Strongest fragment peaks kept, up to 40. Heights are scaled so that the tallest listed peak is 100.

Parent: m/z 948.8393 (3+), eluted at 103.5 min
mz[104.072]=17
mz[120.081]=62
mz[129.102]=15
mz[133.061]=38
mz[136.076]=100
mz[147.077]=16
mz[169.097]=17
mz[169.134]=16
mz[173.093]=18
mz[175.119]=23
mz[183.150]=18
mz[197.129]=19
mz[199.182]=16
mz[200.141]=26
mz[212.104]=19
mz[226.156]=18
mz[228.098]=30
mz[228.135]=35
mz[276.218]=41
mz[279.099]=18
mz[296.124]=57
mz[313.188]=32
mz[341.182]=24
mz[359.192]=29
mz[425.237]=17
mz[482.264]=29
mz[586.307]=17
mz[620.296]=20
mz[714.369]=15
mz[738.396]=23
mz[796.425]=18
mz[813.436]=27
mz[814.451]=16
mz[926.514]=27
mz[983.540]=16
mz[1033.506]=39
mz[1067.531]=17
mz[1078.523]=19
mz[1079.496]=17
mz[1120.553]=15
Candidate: NIGSITQVIGPVLDVAFSPGKMPNIYN (prob. 0.90)
Modifications: none | Matched intensity: 56% | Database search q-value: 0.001 | Protein match: ATP synthase subunit beta, chloroplastic (atpB, P06284) | Location: 17-43 | Precursor neutral mass: 2843.496 Da | Termini: one end was not made by the enzyme
Ion assignments:
m/z 133.061: y1
m/z 296.124: y2
m/z 620.296: y5
m/z 1033.506: y9
m/z 1120.553: y10
m/z 228.135: b2
m/z 586.307: b6
m/z 714.369: b7
m/z 813.436: b8
m/z 926.514: b9
m/z 983.540: b10
m/z 279.099: y2-NH3
m/z 796.425: b8-NH3
m/z 200.141: a2
m/z 359.192: GSIT internal
m/z 425.237: PVLD internal
m/z 120.081: Imm-F
m/z 136.076: Imm-Y

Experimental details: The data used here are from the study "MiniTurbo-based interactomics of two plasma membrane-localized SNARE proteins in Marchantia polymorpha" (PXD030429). The sample was prepared from Marchantia polymorpha. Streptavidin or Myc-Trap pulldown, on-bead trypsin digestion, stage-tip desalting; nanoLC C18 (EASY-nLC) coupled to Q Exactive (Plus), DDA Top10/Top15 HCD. Protease used: trypsin. These are HCD spectra acquired on Q Exactive.